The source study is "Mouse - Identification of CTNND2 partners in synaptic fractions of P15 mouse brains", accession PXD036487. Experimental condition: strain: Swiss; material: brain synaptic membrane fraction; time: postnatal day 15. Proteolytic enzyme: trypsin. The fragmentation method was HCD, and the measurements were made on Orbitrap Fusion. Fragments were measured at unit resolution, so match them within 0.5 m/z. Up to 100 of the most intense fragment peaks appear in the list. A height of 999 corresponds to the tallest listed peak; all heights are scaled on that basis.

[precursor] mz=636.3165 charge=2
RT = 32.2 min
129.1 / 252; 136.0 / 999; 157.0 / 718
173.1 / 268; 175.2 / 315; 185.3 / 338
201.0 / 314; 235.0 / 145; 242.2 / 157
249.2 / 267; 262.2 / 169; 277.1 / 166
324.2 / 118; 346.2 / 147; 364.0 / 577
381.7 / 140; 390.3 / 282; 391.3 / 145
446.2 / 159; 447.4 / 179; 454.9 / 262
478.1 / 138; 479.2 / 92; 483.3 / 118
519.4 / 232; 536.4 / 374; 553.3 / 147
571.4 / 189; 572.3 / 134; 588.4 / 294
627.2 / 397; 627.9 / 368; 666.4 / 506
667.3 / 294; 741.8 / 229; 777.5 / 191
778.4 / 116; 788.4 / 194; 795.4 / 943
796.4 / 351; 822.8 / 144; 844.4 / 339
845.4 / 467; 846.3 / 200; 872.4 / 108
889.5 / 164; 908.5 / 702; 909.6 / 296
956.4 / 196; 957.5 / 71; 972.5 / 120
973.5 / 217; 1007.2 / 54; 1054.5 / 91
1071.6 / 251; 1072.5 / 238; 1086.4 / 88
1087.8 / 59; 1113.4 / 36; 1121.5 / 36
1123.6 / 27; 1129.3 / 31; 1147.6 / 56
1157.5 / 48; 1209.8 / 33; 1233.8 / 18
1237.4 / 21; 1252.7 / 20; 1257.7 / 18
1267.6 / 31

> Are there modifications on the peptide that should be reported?
No reportable modification.

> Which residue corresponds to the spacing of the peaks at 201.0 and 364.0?
gap=163.0; residue=tyrosine (Y); residue mass=163.1

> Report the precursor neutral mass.
Take the m/z, subtract 1.00728, multiply what remains by 2, and you get 1270.618 Da.

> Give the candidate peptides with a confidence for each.
  EAYLEFEKSR, 99%

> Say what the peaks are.
136.0 Imm-Y; 157.0 y1-H2O; 173.1 a2; 175.2 y1; 201.0 b2; 262.2 y2; 346.2 b3-H2O; 364.0 b3; 390.3 y3; 454.9 y7++; 519.4 y4; 536.4 y8++; 627.2 prec-H2O++; 666.4 y5; 795.4 y6; 796.4 y6 isotope; 908.5 y7; 909.6 y7 isotope; 1054.5 y8-NH3; 1071.6 y8

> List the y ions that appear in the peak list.
y1, y2, y3, y4, y5, y6, y7 and y8.

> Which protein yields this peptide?
PH and SEC7 domain-containing protein 1 (Psd, Q5DTT2), residues 942 to 951.

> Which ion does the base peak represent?
Peak at m/z 136.0, assigned Imm-Y: the immonium ion of tyrosine.

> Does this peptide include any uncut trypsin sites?
The enzyme failed to cut after K8, giving a count of 1.